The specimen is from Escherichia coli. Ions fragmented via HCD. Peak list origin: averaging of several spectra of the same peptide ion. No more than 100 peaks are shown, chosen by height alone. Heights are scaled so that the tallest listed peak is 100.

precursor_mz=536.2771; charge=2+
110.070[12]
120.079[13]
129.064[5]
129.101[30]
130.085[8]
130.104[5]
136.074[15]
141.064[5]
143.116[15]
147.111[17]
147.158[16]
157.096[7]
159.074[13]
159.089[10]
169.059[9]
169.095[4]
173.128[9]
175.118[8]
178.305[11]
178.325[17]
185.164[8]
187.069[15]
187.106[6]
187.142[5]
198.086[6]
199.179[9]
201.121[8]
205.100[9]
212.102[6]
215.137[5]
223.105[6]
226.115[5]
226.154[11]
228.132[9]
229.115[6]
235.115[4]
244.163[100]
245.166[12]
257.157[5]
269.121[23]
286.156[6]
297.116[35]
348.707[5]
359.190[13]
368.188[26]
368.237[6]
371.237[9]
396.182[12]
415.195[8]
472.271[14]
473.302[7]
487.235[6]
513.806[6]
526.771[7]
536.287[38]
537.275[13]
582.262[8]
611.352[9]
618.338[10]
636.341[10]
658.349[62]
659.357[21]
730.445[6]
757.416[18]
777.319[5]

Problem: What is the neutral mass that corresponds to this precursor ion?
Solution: 1070.540 Da, obtained as 2 × (m/z − 1.00728).

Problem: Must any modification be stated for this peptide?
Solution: No reportable modification.

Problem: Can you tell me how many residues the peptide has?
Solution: Peptide length = 10 residues.

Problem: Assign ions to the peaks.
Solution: y1 +K 147.111, y2 +P 244.163, y3 +D 359.190, y4 +L 472.271, y5 +W 658.349, y6 +V 757.416, b2 +EG 187.069, y1-H2O 129.101, y1-NH3 130.085, y2-H2O 226.154, b2-H2O 169.059, b4-H2O 297.116, b5-H2O 396.182, b6-H2O 582.262, a2 159.074, internal GA 129.064, internal LD-CO 201.121, internal GAV 228.132, internal LD 229.115, internal VW 286.156, internal WLD 415.195, imm(W) 159.089, y1-H2O isotope 130.104, y2 isotope 245.166, y5 isotope 659.357

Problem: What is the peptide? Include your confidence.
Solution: {"EGGAVWLDPK": 0.99}

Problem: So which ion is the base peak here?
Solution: m/z 244.163 represents y2, namely the last 2 residues (PK), charge 1+.

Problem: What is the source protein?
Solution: Tyrosine--tRNA ligase (tyrS, P0AGJ9), residues 240 to 249.